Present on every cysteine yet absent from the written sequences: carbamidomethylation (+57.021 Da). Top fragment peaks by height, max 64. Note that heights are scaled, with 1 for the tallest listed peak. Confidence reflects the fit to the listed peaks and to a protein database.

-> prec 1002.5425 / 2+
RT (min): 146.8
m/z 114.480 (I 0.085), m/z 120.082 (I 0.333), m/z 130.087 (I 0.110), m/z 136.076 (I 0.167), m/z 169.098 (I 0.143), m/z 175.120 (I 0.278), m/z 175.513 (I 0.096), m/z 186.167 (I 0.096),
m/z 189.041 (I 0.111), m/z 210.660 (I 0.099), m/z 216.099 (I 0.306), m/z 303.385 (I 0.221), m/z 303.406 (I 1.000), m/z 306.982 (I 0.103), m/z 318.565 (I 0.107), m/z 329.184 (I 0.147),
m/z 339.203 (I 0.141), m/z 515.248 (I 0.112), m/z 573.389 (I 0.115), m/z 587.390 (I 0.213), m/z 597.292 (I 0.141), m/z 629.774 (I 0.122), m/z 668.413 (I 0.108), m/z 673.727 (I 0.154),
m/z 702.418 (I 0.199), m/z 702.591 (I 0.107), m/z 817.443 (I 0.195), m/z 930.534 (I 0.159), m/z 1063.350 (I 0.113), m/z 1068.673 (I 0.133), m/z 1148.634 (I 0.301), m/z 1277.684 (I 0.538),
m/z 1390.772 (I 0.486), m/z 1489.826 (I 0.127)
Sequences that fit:
- TNLDAVIEFAIDDSLLVR (very strong, 99%)
PTMs: none | Chemical formula: C89H146N22O30 | Calculated mass: 2003.0575 Da | Matched intensity: 51% | Backbone bonds with an ion: 11 of 17 | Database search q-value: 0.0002 | Taxon: Drosophila melanogaster | Measured neutral mass: 2003.070 Da | Stretches of unproven order: T1-N2, D4-A5, F9-A10, S14-V17
Fragment matches:
ion	m/z
immonium F	120.082
y1	175.120
b2	216.099
b3	329.184
b5	515.248
y5	587.390
b6-NH3	597.292
y6	702.418
y7	817.443
y8	930.534
y10	1148.634
y11	1277.684
y12	1390.772
y13	1489.826

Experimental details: Sample from Drosophila melanogaster. The protease here was trypsin. Ions fragmented via HCD.